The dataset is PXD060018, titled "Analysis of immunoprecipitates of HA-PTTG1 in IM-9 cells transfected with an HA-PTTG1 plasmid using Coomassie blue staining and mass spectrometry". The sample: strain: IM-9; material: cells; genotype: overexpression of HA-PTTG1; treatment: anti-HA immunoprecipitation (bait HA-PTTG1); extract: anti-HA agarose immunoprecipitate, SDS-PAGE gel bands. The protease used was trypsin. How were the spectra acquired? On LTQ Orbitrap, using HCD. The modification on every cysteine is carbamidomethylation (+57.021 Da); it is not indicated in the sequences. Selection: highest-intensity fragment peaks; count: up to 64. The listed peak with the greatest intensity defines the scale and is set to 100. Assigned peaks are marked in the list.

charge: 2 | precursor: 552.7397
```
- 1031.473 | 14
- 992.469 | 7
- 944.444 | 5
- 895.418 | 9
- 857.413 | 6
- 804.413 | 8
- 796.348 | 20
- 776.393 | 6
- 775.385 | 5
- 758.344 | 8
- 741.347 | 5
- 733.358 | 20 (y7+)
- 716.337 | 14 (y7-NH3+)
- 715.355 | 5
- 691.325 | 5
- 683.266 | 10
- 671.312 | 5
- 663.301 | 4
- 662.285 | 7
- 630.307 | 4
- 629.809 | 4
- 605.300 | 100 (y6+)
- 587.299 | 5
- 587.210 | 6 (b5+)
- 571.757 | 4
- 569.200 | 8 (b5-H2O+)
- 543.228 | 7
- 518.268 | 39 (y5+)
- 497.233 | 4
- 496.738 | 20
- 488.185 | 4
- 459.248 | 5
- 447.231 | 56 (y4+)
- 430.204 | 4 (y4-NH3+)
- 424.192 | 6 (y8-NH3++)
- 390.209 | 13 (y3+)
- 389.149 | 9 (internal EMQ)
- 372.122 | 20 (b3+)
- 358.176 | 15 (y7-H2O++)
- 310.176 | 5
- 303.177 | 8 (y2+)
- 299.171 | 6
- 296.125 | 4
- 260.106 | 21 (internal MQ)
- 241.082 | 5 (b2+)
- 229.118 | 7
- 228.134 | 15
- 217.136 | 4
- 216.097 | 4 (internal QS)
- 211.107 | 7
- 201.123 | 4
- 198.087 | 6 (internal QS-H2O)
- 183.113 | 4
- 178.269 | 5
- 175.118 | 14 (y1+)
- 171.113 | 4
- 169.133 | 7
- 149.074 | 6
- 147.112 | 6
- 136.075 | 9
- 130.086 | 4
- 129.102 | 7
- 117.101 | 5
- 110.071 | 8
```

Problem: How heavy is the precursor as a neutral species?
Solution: A neutral mass of 1103.465 Da follows from (m/z − 1.00728) × 2.

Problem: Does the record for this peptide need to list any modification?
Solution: Yes, the peptide is modified: cyclisation to pyroglutamate on the N-terminus.

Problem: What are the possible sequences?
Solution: [Gln->pyro-Glu]-QEMQSAGSQR - 0.99

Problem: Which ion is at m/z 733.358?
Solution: m/z 733.358 corresponds to y7+, i.e. the last 7 residues (QSAGSQR), charge 1+.

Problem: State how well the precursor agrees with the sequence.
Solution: The calculated m/z equals 552.7406; accordingly, the error equals -1.6 ppm.